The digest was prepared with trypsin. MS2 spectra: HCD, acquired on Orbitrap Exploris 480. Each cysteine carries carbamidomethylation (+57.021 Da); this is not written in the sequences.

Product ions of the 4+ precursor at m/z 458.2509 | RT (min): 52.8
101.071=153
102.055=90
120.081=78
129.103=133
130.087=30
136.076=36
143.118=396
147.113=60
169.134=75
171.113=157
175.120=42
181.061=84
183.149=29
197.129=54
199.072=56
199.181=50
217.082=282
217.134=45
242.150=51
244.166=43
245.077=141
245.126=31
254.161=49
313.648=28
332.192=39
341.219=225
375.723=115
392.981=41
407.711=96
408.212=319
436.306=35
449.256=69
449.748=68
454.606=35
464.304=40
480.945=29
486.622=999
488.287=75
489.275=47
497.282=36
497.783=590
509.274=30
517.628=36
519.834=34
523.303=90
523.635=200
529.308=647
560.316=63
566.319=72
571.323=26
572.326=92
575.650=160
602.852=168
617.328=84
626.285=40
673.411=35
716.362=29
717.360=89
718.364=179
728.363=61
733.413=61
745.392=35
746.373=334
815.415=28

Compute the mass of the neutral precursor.
The expression (m/z − 1.00728) × 4 evaluates to 1828.974 Da.

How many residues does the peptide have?
Residue count: 15.

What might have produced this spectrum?
DEQPRPIPFPRPQPR
Match confidence: 99%

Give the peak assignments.
101.07	imm(Q)
102.06	imm(E)
120.08	imm(F)
175.12	y1
217.08	a2
245.08	b2
254.16	y2-H2O
313.65	b5(2+)
332.19	y8(3+)
375.72	y6(2+)
449.26	y7(2+)
486.62	y12(3+)
489.28	y8-NH3(2+)
497.28	y4
497.78	y8(2+)
529.31	y13(3+)
572.33	y14(3+)
602.85	y10(2+)
626.29	b5
733.41	y6-NH3

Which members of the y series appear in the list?
y1, y4, y6, y7, y8, y10, y12, y13 and y14.

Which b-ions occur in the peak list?
b2 and b5.